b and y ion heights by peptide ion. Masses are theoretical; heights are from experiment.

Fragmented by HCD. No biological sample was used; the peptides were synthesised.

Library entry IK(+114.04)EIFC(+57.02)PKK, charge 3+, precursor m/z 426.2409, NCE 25
{372.261, 100%} y3+;{582.316, 92%} y8++;{598.356, 70%} b4+;{532.291, 61%} y4+;{679.360, 61%} y5+;{745.424, 44%} b5+;
{485.272, 37%} b3+;{461.247, 31%} y7++;{147.113, 26%} y1+;{921.486, 19%} y7+;{340.183, 16%} y5++;{356.229, 11%} b2+;
{186.634, 10%} y3++;{275.208, 10%} y2+;{453.231, 10%} b6++;{266.649, 9%} y4++;{396.725, 9%} y6++;{905.455, 9%} b6+;
{243.140, 8%} b3++;{373.216, 6%} b5++

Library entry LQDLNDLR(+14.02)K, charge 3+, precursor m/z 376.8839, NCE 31
{430.314, 100%} y3+;{659.383, 91%} y5+;{545.341, 65%} y4+;{386.737, 26%} y6++;{330.195, 21%} y5++;{772.468, 21%} y6+;
{317.230, 17%} y2+;{444.251, 16%} y7++;{357.177, 14%} b3+;{887.495, 14%} y7+;{242.150, 11%} b2+;{147.113, 8%} y1+;
{215.660, 8%} y3++;{273.174, 6%} y4++;{508.280, 2%} y8++

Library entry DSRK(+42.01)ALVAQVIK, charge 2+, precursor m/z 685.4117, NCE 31
{627.898, 100%} y11++;{1011.558, 90%} b9+;{1110.627, 90%} b10+;{506.283, 56%} b9++;{260.197, 51%} y2+;{147.113, 46%} y1+;
{812.462, 43%} b7+;{1223.711, 38%} b11+;{883.500, 37%} b8+;{442.253, 33%} b8++;{406.735, 32%} b7++;{555.817, 30%} b10++;
{713.394, 25%} b6+;{359.265, 15%} y3+;{558.361, 14%} y5+;{357.201, 8%} b6++;{600.310, 8%} b5+;{487.324, 7%} y4+;
{657.429, 5%} y6+;{841.551, 5%} y8+;{359.167, 4%} b3+;{770.513, 4%} y7+;{529.273, 1%} b4+;{584.382, 1%} y10++;
{612.359, 1%} b11++